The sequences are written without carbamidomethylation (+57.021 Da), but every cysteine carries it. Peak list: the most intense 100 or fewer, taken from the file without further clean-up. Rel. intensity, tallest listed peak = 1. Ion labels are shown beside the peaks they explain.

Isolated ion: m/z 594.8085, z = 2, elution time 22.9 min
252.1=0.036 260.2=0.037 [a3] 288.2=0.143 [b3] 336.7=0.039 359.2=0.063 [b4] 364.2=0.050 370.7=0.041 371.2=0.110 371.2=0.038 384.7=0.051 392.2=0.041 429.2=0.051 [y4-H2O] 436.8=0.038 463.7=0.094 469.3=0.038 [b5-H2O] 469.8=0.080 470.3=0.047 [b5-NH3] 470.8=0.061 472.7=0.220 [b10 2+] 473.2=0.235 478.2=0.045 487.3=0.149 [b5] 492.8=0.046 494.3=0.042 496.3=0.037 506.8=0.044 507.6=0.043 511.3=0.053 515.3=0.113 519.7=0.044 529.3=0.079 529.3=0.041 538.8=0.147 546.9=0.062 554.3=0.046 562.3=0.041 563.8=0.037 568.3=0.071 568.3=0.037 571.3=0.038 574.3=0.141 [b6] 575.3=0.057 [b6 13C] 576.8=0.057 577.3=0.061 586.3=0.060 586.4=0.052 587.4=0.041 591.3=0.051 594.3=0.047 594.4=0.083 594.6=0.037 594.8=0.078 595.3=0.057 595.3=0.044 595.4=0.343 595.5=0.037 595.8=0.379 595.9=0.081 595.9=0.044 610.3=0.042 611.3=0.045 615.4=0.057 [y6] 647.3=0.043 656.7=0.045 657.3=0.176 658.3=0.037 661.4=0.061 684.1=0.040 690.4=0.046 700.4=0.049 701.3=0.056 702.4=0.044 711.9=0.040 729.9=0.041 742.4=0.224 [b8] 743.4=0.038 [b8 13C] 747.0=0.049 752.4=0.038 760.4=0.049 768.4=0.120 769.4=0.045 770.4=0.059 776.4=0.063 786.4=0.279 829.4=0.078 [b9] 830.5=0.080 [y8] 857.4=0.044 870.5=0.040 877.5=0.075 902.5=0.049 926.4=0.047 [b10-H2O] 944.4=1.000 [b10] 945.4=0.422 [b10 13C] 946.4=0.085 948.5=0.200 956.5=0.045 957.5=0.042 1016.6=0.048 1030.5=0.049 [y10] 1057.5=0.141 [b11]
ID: SAEAKSPASDLL
Chance of being right: 99%
Runners-up: -
Mass error: -0.8 ppm; Bonds covered: 9 of 11; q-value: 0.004; Protein: Interphotoreceptor matrix proteoglycan 1 (IMPG1, Q17R60); Location: 312-323; Species: Homo sapiens; Precursor neutral mass: 1187.602 Da; Peptide ends: one end was not made by the enzyme

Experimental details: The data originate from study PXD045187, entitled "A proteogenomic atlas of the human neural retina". Source species: Homo sapiens. Sample conditions: material: neural retina; clinical group: healthy (no visual impairment). Enzymatic digestion was performed using chymotrypsin. MS used: timsTOF Pro 2. Low-resolution MS/MS; allow 0.5 m/z on fragment masses.